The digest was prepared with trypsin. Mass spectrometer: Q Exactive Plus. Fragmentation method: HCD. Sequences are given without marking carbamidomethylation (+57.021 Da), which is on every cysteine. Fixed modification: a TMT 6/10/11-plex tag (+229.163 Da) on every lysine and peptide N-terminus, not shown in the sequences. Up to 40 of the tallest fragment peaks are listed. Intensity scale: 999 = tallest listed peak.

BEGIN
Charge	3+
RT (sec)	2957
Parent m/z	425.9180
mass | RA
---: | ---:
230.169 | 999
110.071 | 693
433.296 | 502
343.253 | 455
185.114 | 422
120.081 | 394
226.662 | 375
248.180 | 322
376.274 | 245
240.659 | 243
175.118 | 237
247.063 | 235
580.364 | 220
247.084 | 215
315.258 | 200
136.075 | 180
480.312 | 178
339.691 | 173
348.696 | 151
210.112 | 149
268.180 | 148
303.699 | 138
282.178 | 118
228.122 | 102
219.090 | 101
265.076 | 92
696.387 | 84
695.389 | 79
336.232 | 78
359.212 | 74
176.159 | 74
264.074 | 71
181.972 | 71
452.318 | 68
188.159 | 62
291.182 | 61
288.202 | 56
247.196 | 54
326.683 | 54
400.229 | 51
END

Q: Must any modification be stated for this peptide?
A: No modification to report.

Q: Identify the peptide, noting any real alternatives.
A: IHTDFGK
Probability: 99%

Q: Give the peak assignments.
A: {"110.071": "H immonium", "120.081": "F immonium", "230.169": "cleaved tag", "240.659": "b2++", "282.178": "b3-H2O++", "291.182": "b3++", "315.258": "a1", "339.691": "b4-H2O++", "343.253": "b1", "348.696": "b4++", "376.274": "y1", "433.296": "y2", "452.318": "a2", "480.312": "b2", "580.364": "y3", "695.389": "y4", "696.387": "b4"}

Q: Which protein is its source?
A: Nrf1 protein (Nrf1, Q99K73), residues 472 to 478.

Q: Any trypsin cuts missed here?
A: None present.